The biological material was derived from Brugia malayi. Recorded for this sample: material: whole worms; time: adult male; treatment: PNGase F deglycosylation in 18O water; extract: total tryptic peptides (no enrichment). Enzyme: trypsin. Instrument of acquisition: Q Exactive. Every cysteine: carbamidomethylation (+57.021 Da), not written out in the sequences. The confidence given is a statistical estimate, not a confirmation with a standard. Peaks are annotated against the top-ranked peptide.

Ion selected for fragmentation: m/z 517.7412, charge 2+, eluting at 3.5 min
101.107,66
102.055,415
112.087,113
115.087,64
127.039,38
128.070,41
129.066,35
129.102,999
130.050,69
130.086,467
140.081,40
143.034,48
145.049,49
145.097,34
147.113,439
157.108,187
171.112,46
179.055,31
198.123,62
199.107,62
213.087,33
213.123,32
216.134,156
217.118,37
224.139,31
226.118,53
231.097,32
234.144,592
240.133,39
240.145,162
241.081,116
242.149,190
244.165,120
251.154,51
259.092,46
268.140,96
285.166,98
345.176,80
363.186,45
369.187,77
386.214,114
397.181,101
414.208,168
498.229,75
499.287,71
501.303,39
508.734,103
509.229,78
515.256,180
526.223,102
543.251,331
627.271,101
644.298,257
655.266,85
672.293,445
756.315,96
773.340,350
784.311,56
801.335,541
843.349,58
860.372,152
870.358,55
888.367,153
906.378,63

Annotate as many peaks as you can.
147.113 (y1 +K), 234.144 (y2 +S), 363.186 (y3 +E), 285.166 (b2 +RQ), 414.208 (b3 +E), 543.251 (b4 +E), 672.293 (b5 +E), 801.335 (b6 +E), 888.367 (b7 +S), 129.102 (y1-H2O), 130.086 (y1-NH3), 216.134 (y2-H2O), 217.118 (y2-NH3), 345.176 (y3-H2O), 268.140 (b2-NH3), 397.181 (b3-NH3), 526.223 (b4-NH3), 655.266 (b5-NH3), 784.311 (b6-NH3), 870.358 (b7-H2O), 386.214 (a3), 515.256 (a4), 644.298 (a5), 773.340 (a6), 860.372 (a7), 508.734 (precursor-H2O²⁺), 509.229 (precursor-NH3²⁺), 231.097 (internal EE-CO), 241.081 (internal EE-H2O), 259.092 (internal EE), 101.107 (imm(K)), 102.055 (imm(E)), 112.087 (imm(R-NH3))

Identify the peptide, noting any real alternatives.
RQEEEESK (confident)

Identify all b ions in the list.
b2, b3, b4, b5, b6 and b7.

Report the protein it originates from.
Bm3455, isoform b (Bm3455, A0A1I9GCS5), residues 798 to 805 (shared; other genes: 4).